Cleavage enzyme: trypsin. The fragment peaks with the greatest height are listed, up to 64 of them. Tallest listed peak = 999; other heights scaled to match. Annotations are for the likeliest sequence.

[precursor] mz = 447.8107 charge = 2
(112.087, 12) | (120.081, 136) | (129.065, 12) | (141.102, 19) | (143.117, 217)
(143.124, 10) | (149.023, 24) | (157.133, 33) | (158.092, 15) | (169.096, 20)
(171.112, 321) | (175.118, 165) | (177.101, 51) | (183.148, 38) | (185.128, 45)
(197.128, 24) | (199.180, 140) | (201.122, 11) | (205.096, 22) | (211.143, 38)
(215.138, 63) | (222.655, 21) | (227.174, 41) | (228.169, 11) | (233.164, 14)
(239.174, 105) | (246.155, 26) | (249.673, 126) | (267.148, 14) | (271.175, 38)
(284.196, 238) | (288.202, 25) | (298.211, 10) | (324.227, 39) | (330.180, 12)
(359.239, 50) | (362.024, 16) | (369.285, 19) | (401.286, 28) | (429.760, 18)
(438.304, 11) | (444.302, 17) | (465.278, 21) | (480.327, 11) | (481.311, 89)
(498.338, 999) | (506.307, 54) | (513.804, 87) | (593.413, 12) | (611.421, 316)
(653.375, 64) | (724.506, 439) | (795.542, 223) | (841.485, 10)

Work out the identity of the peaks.
498.338 [y4] | 724.506 [y6] | 171.112 [b2] | 611.421 [y5] | 284.196 [b3] | 795.542 [y7] | 143.117 [a2] | 175.118 [y1] | 199.180 [internal-II-CO] | 249.673 [y4++] | 481.311 [y4-NH3] | 185.128 [internal-AI] | 227.174 [internal-II] | 324.227 [internal-IIP] | 183.148 [internal-IP-CO] | 211.143 [internal-IP] | 271.175 [y2-NH3] | 157.133 [internal-AI-CO] | 401.286 [y3] | 288.202 [y2] | 158.092 [y1-NH3] | 112.087 [immonium R-NH3] | 480.327 [y4-H2O] | 298.211 [internal-AII]

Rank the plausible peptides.
VAIIPILR - high